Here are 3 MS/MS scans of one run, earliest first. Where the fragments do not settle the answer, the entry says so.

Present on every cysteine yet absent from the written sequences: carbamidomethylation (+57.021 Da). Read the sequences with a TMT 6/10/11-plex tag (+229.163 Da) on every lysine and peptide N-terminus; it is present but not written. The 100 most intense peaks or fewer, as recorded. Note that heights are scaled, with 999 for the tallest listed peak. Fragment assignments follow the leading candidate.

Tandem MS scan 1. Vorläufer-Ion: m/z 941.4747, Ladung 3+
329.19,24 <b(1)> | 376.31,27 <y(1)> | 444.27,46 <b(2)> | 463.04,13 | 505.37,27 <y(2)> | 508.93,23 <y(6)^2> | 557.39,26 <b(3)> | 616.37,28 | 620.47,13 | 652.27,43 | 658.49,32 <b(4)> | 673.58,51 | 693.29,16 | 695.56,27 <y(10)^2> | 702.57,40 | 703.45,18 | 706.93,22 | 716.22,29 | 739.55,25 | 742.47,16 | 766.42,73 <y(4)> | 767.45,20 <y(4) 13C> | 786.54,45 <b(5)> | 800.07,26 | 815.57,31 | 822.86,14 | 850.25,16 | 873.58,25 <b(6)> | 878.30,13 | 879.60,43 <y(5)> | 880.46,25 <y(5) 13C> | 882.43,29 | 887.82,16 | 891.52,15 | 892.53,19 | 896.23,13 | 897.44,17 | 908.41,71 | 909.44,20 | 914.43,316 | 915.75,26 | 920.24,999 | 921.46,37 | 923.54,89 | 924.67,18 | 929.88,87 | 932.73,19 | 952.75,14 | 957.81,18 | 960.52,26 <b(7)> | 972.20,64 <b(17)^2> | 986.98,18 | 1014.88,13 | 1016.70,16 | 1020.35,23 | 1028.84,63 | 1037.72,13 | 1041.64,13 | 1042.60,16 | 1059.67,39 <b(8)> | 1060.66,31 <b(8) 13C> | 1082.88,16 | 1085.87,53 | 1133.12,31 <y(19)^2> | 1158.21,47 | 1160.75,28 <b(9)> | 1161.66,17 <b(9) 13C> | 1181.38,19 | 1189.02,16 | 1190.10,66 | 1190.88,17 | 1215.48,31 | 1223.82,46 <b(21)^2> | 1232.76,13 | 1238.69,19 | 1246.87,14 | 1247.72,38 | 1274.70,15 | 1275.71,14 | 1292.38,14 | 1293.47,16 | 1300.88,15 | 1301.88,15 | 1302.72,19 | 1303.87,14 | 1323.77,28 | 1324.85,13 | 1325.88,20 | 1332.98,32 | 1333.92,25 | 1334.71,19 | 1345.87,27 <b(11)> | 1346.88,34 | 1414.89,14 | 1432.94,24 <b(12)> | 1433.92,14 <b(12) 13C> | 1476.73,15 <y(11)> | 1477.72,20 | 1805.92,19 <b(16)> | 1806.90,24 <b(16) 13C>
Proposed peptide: VDLTQSSVTNASSGNDHLNM[+15.9949]EK selected as M+1
Estimated confidence: 75%
Competing matches: VDLTQSSVTNASSGN[+0.9840]DHLNM[+15.9949]EK (prob. 15%)

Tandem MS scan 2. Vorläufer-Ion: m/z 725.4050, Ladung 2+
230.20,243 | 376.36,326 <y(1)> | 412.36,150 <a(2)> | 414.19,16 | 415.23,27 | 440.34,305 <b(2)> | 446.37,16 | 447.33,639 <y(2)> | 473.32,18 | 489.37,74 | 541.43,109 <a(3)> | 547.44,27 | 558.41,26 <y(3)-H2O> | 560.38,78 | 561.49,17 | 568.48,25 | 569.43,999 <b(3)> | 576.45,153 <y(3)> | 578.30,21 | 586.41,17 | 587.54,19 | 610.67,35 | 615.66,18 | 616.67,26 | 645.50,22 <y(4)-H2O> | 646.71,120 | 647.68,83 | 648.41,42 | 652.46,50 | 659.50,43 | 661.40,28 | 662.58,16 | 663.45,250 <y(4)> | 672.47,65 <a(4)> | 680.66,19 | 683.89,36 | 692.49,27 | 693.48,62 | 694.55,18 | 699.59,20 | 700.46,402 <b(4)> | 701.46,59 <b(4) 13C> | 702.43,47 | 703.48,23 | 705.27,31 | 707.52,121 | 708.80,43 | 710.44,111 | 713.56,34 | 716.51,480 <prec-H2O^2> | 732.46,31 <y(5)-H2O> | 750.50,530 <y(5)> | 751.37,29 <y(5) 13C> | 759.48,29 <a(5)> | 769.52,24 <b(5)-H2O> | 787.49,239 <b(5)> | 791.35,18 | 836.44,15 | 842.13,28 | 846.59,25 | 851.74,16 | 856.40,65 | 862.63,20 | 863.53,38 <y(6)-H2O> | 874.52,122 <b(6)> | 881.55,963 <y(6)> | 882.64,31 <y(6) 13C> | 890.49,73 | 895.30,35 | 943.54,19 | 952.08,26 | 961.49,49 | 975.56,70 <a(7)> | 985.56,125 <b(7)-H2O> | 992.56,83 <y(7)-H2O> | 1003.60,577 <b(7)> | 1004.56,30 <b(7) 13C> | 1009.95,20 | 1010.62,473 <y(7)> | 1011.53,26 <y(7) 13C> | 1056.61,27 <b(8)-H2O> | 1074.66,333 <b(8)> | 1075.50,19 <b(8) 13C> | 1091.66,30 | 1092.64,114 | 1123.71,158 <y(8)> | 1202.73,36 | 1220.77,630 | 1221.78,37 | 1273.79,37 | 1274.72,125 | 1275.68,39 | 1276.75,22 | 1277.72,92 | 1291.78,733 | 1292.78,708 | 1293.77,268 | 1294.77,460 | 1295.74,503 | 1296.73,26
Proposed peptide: PLEMSSEAK
Estimated confidence: 99%
Intensity explained: 57%
Bond coverage: 8 of 8
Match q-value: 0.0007

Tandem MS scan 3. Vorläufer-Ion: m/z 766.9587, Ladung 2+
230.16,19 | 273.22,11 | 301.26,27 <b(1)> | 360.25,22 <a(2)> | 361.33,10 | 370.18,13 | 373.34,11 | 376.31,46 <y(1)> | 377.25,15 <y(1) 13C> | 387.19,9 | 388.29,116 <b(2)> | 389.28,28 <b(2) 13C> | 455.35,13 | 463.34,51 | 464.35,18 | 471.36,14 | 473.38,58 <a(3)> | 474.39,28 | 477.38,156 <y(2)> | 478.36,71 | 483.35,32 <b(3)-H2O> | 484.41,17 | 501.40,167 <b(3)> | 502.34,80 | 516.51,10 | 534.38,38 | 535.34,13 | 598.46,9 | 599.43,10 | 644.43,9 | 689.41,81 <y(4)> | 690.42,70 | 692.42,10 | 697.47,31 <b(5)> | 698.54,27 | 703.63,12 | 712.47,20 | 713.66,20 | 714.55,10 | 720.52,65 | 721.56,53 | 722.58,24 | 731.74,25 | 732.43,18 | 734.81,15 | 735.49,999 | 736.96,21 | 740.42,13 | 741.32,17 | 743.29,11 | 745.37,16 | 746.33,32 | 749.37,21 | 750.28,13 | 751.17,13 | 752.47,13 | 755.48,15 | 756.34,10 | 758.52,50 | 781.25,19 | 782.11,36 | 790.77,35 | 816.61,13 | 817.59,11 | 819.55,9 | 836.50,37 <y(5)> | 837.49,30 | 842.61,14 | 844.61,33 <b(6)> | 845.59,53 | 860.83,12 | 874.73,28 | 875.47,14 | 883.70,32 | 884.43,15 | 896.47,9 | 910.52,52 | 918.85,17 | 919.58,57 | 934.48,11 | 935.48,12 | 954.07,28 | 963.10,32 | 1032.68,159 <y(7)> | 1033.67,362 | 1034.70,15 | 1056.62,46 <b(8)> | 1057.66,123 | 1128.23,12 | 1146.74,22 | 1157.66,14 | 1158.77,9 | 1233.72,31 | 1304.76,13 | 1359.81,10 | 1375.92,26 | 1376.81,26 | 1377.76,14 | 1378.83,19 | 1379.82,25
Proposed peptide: ASIPVFPDTK
Estimated confidence: 99%
Intensity explained: 24%
Bond coverage: 7 of 9
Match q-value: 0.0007

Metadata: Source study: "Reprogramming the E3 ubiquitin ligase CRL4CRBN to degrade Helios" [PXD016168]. The sample was prepared from Homo sapiens. Sample conditions: run type: fraction series; strain: Jurkat; material: cells; health: T-cell acute lymphoblastic leukemia cell line; time: 4 hours; tmt channels: vehicle (DMSO) x3, ALV1 1 µM, ALV2 1 µM; fraction: 14. Digestion protease: trypsin. Mass spectrometer: Orbitrap Fusion Lumos. Fragmentation method: CID. Expect fragment mass errors of up to 0.5 m/z.